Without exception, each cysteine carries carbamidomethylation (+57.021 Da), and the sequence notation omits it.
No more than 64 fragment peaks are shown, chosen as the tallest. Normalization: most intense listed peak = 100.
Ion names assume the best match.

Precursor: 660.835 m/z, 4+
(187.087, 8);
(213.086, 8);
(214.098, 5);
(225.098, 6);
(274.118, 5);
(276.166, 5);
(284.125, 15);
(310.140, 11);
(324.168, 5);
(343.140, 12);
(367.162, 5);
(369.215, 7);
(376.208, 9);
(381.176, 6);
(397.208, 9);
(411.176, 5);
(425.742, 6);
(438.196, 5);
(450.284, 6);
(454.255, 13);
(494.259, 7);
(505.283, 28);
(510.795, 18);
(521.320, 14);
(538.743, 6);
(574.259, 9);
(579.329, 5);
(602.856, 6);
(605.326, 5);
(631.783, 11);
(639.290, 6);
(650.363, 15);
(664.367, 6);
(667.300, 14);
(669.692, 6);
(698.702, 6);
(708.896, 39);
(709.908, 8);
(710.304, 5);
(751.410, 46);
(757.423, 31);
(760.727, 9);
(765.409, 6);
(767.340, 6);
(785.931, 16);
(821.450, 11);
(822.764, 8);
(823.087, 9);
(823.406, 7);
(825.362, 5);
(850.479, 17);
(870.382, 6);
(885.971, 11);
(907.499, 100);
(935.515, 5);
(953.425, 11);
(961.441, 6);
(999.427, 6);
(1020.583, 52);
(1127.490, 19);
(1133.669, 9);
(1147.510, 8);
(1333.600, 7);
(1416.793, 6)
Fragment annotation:
m/z 907.50: y8
m/z 1020.58: y9
m/z 751.41: y6
m/z 708.90: y13++
m/z 757.42: y14++
m/z 505.28: y14+++
m/z 1127.49: b10
m/z 510.80: y9++
m/z 850.48: y7
m/z 785.93: y15++
m/z 650.36: y5
m/z 284.13: int. PDA
m/z 521.32: y4
m/z 454.26: y8++
m/z 343.14: b3-H2O
m/z 885.97: y17++
m/z 310.14: int. PPD
m/z 821.45: y16++
m/z 397.21: int. PDAI
m/z 1133.67: y10
m/z 760.73: y21+++
m/z 376.21: y6++
m/z 822.76: y22+++
m/z 213.09: int. PD
m/z 494.26: int. PPDAI
m/z 602.86: y11++
m/z 698.70: y20+++
m/z 1416.79: y13
m/z 999.43: b8
m/z 225.10: int. SH
m/z 450.28: y3
m/z 425.74: y7++
m/z 669.69: y19+++
m/z 870.38: b7
m/z 381.18: int. PPDA
m/z 935.52: y18++
m/z 274.12: int. SW
m/z 324.17: int. SHV
m/z 367.16: int. GPPD
m/z 411.18: int. WSH
Best candidate: SSWWSHVEAGPPDAILGVTEAFKR
Confidence: confident, 99%
Modifications: none | Molecular formula: C121H178N32O35 | Share of listed intensity explained: 78% | Backbone bonds with an ion: 19 of 23 | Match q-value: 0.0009 | Protein's organism: Nematostella vectensis | Specificity: one end was not made by the enzyme

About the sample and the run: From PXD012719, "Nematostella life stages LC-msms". Organism(s): Nematostella vectensis. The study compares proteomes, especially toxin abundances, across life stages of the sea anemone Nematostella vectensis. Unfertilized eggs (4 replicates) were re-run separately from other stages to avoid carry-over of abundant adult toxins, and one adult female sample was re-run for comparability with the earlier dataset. enzyme=trypsin. The fragmentation method was HCD, and the measurements were made on Q Exactive.